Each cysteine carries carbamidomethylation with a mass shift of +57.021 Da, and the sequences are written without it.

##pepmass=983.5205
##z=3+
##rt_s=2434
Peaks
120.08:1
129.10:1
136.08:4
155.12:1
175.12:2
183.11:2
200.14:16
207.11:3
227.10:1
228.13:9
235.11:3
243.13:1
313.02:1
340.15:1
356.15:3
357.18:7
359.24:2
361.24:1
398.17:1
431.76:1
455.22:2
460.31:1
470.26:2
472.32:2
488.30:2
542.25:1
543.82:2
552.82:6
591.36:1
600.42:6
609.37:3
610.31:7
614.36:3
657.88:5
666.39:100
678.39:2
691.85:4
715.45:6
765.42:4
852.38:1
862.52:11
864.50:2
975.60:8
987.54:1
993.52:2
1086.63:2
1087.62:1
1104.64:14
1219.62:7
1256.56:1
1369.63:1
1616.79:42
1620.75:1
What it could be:
1) KYSYTSTSDDNLLKNIELFDKLALR at M+1 (prob. 90%)
Theoretical neutral mass: 2946.5339 Da; Bond coverage: 10 of 24; Species: Homo sapiens; Measured neutral mass: 2947.540 Da (M+1 peak); Order not shown by the fragments: K1-K14, A23-L24
Fragment annotation: {"666.39": "y11++", "1616.79": "b14+", "200.14": "internal NL-CO", "1104.64": "y9+", "862.52": "y7+", "228.13": "internal NL", "975.60": "y8+", "357.18": "internal NIE", "552.82": "y9++", "600.42": "y5+", "715.45": "y6+", "657.88": "y11-NH3++", "136.08": "imm Y", "609.37": "y10++", "472.32": "y4+", "359.24": "y3+", "543.82": "y9-H2O++", "470.26": "internal NIEL", "175.12": "y1+", "488.30": "y8++", "1086.63": "y9-H2O+", "431.76": "y7++", "1087.62": "y9-NH3+", "120.08": "imm F", "243.13": "internal IE"}

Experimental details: The specimen is from Homo sapiens. Fragment ions were generated by HCD.